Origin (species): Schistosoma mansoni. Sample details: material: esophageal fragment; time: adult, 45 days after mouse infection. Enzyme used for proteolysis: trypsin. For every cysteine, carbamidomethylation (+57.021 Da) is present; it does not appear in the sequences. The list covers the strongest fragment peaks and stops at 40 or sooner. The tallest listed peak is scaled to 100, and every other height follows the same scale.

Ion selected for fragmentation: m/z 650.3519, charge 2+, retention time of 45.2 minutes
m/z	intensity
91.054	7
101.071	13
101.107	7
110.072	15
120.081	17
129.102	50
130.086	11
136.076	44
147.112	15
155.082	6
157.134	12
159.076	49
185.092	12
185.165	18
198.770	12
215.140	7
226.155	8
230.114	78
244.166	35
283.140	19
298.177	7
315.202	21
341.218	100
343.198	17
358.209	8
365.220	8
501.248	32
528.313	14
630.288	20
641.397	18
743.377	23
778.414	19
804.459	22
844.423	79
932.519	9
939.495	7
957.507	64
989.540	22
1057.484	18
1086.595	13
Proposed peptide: TGAILTIECPPK
ID confidence: 99%
Other contenders: none found
Mods: only the fixed ones | Formula: C57H98N14O18S | Theoretical neutral mass: 1298.6904 Da | Explained intensity: 65% | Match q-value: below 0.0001 | Order not fixed by the main ion series: T1-G2
Ion assignments: imm K at 101.107, y1-18 at 129.102, y1-17 at 130.086, y1 at 147.112, b2 at 159.076, internal LT at 215.140, y2-18 at 226.155, b3 at 230.114, y2 at 244.166, a4 at 315.202, y3 at 341.218, b4 at 343.198, y4 at 501.248, y5 at 630.288, y6 at 743.377, y7 at 844.423, y8-18 at 939.495, y8 at 957.507
Probable co-eluting peptide: IVPGQYLAVNPK, 2+, precursor 649.88. Ions: y3 at 358.209, y5 at 528.313, y6 at 641.397, y7 at 804.459, y8 at 932.519, y9 at 989.540, y10 at 1086.595